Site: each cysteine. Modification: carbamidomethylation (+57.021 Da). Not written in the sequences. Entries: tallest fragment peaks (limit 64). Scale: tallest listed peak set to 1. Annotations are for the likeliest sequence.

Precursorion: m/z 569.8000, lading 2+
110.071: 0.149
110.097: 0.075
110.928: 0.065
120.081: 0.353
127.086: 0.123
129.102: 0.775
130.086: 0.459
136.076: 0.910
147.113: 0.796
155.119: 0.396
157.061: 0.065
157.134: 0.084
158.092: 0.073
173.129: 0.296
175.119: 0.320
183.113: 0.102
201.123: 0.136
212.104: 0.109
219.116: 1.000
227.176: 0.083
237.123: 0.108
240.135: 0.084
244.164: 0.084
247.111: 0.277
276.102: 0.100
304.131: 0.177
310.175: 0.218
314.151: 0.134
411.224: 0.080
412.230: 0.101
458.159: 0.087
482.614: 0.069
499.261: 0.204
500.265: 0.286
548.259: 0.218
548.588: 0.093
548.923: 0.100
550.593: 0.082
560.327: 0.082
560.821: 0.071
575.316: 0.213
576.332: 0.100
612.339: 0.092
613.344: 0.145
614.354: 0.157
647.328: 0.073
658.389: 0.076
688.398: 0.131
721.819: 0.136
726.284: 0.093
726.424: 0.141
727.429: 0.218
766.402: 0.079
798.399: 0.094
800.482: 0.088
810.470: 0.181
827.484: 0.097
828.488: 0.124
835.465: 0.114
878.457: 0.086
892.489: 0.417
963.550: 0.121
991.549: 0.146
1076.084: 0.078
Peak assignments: y1 147.113 | y5 575.316 | y6 688.398 | y7 835.465 | y8 892.489 | y9 991.549 | b2 247.111 | b3 304.131 | y1-H2O 129.102 | y1-NH3 130.086 | b2-CH4SO 183.113 | b3-CH4SO 240.135 | a2 219.116 | imm F 120.081
Best match: M[Oxidation]VGFISNNLK (0.99)
Mods: oxidation on M1
Monoisotopic mass: 1137.5852 Da
Matched intensity: 41%
Backbone bonds with an ion: 6 of 9
Protein: Uncharacterized protein (H312_03078, A0A059EXG6)
Protein positions: 123-132
Species: Anncaliia algerae
Order taken from the database: S6-L9

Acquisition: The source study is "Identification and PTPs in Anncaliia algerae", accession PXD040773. In terms of species, the sample is from Anncaliia algerae. The sample: material: purified polar tubes from germinated spores; extract: 2.5% SDS extract. The protease here was trypsin. Which instrument and fragmentation? Q Exactive HF and HCD.